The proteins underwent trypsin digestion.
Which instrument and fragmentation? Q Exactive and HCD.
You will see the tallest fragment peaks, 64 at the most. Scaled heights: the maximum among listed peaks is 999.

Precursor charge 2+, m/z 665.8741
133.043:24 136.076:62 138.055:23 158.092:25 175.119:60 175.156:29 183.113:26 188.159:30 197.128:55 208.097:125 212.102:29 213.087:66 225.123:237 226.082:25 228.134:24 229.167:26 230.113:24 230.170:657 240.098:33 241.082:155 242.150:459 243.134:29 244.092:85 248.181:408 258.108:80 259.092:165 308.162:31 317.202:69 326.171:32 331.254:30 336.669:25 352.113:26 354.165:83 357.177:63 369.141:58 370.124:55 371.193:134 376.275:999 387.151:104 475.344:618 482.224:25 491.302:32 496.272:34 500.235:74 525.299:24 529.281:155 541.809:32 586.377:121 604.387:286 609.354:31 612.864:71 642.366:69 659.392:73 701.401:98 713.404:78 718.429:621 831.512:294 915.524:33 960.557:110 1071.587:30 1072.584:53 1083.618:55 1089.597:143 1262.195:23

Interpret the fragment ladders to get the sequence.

At charge 2+, a precursor m/z of 665.8741 gives a neutral mass of 1329.734 Da.

y series, reading in from the C-terminus, initial value water plus a proton (19.018):
y1 376.275: +357.257 = K(+229.16)
y2 475.344: +99.069 = V
y3 604.387: +129.043 = E
y4 718.429: +114.042 = N
y5 831.512: +113.083 = L/I
y6 960.557: +129.045 = E
y7 1089.597: +129.040 = E
Going from the last y ion to the whole peptide (MH+): 241.14 = maybe L/I + Q; order not shown

With a proton (1.007) as the starting point, the b ladder from the N-terminus reads:
b2 242.150: +241.143 = maybe L/I + Q; order not shown
b3 371.193: +129.043 = E
b4 500.235: +129.042 = E

These steps get as far as [241.143 Da]EELNEVK[TMT6plex], leaving the gaps open. Each L may be isoleucine.

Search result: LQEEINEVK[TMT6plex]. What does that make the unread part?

- LQ: calculated 241.143, observed 241.143
Its calculated mass is 1329.734 Da, and the precursor gives 1329.734.

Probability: 0.99
Ions assigned: 225.123 b_2-17; 226.082 NE-18 internal; 228.134 IN internal; 230.113 QE-28 internal; 230.170 intact tag; 240.098 QE-18 internal; 241.082 EE-18 internal; 242.150 b_2; 243.134 EI internal; 244.092 NE internal; 258.108 QE internal; 259.092 EE internal; 354.165 b_3-17; 357.177 EIN internal; 369.141 QEE-18 internal; 371.193 b_3; 376.275 y_1; 387.151 QEE internal; 475.344 y_2; 482.224 b_4-18; 500.235 b_4; 586.377 y_3-18; 604.387 y_3; 701.401 y_4-17; 718.429 y_4; 831.512 y_5; 960.557 y_6; 1071.587 y_7-18; 1089.597 y_7